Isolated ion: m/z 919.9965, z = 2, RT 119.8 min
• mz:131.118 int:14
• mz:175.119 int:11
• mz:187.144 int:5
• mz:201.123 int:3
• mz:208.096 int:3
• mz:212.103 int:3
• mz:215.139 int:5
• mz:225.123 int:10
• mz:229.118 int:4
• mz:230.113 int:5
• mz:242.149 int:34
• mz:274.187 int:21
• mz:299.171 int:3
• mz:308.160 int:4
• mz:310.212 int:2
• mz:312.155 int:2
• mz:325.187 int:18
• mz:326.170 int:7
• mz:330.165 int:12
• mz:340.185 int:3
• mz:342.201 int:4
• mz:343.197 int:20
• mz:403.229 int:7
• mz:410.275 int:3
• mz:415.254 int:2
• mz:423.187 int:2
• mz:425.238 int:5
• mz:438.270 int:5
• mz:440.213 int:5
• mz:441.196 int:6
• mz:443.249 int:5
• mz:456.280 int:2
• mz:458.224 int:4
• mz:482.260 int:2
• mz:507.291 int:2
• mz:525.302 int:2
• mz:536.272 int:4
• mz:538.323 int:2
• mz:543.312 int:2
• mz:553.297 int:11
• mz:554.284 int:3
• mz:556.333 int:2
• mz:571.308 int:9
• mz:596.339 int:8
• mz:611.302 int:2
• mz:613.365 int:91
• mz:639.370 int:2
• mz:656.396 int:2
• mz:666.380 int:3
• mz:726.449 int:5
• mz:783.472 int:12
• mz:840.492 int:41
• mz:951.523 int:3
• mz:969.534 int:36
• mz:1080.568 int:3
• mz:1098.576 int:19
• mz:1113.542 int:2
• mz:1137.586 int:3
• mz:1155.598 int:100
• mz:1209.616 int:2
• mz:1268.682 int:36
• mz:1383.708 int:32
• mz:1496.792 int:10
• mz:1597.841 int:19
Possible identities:
- LQTLDLGEEGGIPLEVR	firm
Modifications: none
Calculated mass: 1837.9785 Da
Protein's organism: Sparus aurata
Residues the ladder does not order: L1-Q2, P13-L14
Fragment matches:
1155.598  y11
613.365  y5
840.492  y8
1268.682  y12
969.534  y9
242.149  b2
1383.708  y13
274.187  y2
343.197  b3
1597.841  y15
1098.576  y10
325.187  b3-18
330.165  TLD internal
783.472  y7
553.297  b5-18
175.119  y1
225.123  b2-17
1496.792  y14
571.308  b5
596.339  y5-17
403.229  y3
326.170  b3-17
443.249  TLDL internal
726.449  y6
230.113  QT internal
438.270  b4-18
215.139  TL internal
187.144  TL-28 internal
342.201  LDL internal
229.118  LD internal
458.224  QTLD internal
212.103  QT-18 internal
340.185  PLE internal
951.523  y9-18
554.284  b5-17
666.380  b6-18
1137.586  y11-18
201.123  LD-28 internal
1080.568  y10-18
1113.542  b11
456.280  b4
312.155  TLD-18 internal
543.312  a5

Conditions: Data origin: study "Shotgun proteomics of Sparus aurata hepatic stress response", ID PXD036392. Derived from Sparus aurata. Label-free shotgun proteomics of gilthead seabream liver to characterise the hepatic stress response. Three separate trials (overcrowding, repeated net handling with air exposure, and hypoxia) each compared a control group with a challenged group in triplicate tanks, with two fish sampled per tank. Conditions of this sample: material: liver; trial: overcrowding; time: 54 days. Digestion enzyme: trypsin. The instrument was Q Exactive.